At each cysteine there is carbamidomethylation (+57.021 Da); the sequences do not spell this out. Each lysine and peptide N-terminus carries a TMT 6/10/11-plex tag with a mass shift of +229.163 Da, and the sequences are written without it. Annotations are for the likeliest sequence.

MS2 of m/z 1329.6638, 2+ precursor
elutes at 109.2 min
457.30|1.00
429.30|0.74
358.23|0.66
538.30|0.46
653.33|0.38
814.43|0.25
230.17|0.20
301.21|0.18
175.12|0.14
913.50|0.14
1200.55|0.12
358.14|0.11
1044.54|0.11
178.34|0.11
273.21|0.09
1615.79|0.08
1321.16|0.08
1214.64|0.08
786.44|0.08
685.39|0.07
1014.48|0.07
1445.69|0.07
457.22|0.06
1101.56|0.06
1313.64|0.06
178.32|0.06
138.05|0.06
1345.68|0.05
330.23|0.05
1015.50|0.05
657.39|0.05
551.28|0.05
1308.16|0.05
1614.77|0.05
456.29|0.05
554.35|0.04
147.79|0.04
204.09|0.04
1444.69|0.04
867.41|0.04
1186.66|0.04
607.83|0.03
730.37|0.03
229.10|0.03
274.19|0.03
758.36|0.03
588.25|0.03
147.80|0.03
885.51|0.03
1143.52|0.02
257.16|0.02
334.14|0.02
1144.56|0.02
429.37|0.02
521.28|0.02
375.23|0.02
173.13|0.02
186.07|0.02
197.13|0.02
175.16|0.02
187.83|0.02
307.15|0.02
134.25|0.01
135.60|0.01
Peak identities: b3 (457.30), a3 (429.30), b2 (358.23), y4 (538.30), y5 (653.33), b6 (814.43), cleaved tag (230.17), b1 (301.21), y1 (175.12), b7 (913.50), y10 (1200.55), internal PME (358.14), b8 (1044.54), a1 (273.21), p-NH3++ (1321.16), b10 (1214.64), a6 (786.44), b5 (685.39), y8 (1014.48), b9 (1101.56), y11 (1313.64), b11 (1345.68), a2 (330.23), a5 (657.39), y14 (1614.77), b4 (554.35), y12 (1444.69), y7 (867.41), internal PM (229.10), y2 (274.19), internal PMEVM (588.25), a7 (885.51), y9 (1143.52), y2-NH3 (257.16), internal GEF (334.14), y4-NH3 (521.28), y3 (375.23)
Possible peptides:
1. AGVPMEVMGLMLGEFVDDYTVR 0.99
Modified residues: only the fixed ones
Molecular formula: C115[13C]4H189N26[15N]O35S3
Calculated monoisotopic mass: 2657.3106 Da
Backbone bonds with an ion: 20 of 21
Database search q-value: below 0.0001
Taxon: Homo sapiens
Neutral mass: 2657.313 Da
Residues the ladder does not order: V16-D17

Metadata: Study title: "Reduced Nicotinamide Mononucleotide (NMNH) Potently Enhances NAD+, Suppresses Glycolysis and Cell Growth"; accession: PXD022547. The biological material was derived from Homo sapiens. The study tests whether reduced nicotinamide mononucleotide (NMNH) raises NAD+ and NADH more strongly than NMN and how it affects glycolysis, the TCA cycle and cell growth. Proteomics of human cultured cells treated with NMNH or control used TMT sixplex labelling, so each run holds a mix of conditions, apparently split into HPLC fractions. The sample: material: cultured cells. Peptides were generated by digestion with trypsin. MS2 spectra: HCD, acquired on Orbitrap Fusion Lumos.